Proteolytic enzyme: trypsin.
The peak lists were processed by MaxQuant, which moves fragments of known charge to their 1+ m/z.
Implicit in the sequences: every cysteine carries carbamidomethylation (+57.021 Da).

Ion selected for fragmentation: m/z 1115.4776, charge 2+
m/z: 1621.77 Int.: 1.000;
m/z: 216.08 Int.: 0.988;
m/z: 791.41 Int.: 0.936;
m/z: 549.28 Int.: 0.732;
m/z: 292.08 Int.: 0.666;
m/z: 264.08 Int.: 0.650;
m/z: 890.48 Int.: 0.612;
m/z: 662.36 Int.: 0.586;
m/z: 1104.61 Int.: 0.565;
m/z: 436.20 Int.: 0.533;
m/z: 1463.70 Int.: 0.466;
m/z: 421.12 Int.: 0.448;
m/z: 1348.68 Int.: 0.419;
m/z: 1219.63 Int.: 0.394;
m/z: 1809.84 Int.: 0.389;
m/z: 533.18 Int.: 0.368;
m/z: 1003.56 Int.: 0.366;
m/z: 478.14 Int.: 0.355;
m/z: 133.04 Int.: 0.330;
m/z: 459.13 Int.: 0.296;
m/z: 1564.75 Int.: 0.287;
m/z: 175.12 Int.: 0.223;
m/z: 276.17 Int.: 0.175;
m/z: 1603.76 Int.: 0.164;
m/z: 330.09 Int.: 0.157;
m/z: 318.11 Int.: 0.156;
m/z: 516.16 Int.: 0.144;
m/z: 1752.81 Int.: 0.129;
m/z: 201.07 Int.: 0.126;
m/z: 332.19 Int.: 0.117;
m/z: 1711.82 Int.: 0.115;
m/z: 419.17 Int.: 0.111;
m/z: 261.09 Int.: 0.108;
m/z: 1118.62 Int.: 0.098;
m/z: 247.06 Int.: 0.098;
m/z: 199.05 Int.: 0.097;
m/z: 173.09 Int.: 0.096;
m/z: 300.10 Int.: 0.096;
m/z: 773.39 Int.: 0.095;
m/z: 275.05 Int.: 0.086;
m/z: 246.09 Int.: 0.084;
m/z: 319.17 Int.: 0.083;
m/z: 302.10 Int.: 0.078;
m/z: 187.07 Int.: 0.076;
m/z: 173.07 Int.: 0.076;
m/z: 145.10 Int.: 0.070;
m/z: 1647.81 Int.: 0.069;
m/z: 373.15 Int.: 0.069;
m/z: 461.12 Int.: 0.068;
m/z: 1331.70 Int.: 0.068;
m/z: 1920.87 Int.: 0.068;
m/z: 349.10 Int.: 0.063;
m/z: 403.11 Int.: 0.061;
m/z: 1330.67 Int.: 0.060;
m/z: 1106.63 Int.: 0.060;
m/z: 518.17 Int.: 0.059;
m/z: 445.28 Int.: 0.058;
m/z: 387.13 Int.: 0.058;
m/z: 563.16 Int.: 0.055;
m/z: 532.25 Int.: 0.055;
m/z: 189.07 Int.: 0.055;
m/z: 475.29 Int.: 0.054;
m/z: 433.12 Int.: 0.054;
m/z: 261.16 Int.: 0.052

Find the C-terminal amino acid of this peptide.
Arginine [R].

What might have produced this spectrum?
CMEGMGTDEDTLVEILCTR (99%)

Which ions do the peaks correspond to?
133.04 = a1+ | 175.12 = y1+ | 187.07 = EG internal | 189.07 = GM internal | 246.09 = GMG internal | 261.09 = ME internal | 264.08 = a2+ | 276.17 = y2+ | 292.08 = b2+ | 300.10 = MEG-H2O internal | 318.11 = MEG internal | 403.11 = b3-H2O+ | 419.17 = y3-NH3+ | 421.12 = b3+ | 436.20 = y3+ | 478.14 = b4+ | 532.25 = y4-NH3+ | 549.28 = y4+ | 662.36 = y5+ | 773.39 = y6-H2O+ | 791.41 = y6+ | 890.48 = y7+ | 1003.56 = y8+ | 1104.61 = y9+ | 1219.63 = y10+ | 1330.67 = y11-H2O+ | 1348.68 = y11+ | 1463.70 = y12+ | 1564.75 = y13+ | 1603.76 = y14-H2O+ | 1621.77 = y14+ | 1752.81 = y15+ | 1809.84 = y16+ | 1920.87 = y17-H2O+

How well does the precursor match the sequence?
Compared with the calculated m/z (1115.4784), the error amounts to -0.7 ppm.

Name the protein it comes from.
Annexin (SFRICE_029942, A0A2H1W009, Spodoptera frugiperda), residues 99 to 117; it is shared, with other genes numbering 1.